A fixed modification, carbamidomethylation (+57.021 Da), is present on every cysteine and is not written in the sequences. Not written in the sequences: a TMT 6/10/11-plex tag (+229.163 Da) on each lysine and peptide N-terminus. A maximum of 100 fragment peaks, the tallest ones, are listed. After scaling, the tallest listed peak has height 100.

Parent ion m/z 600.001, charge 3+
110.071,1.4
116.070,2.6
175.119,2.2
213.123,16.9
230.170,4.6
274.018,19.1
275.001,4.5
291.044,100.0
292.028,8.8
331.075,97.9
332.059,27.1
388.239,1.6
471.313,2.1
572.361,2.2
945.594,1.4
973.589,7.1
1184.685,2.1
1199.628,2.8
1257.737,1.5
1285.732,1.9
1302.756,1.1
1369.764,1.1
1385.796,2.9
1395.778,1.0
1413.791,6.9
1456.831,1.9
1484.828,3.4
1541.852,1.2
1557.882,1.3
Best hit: GTPMKPNTQATPP, 0.90
Modifications: only the fixed ones; Elemental formula: C73[13C]8H134N18[15N]2O23S; Theoretical neutral mass: 1796.9860 Da; Explained intensity: 17%; Backbone bonds with an ion: 8 of 12; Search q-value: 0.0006; Species: Homo sapiens; Precursor neutral mass: 1796.981 Da; Order not shown by the fragments: G1-T2, P3-K5, P6-N7
Fragment ions:
ion	m/z
y1	116.070
y2	213.123
cleaved tag	230.170
b2	388.239
a5	945.594
b5	973.589
b7	1184.685
a8	1257.737
b8	1285.732
a9	1385.796
b9-H2O	1395.778
b9	1413.791
a10	1456.831
b10	1484.828

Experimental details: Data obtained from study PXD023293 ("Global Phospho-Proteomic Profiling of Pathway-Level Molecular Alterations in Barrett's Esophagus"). Sample origin: Homo sapiens. The sample: material: esophageal biopsy; multiplexed: Barrett's esophagus, paired adjacent normal and non-Barrett's control biopsies. Digested with trypsin. Which instrument? Q Exactive HF-X. The peak lists were processed by MaxQuant, which moves fragments of known charge to their 1+ m/z.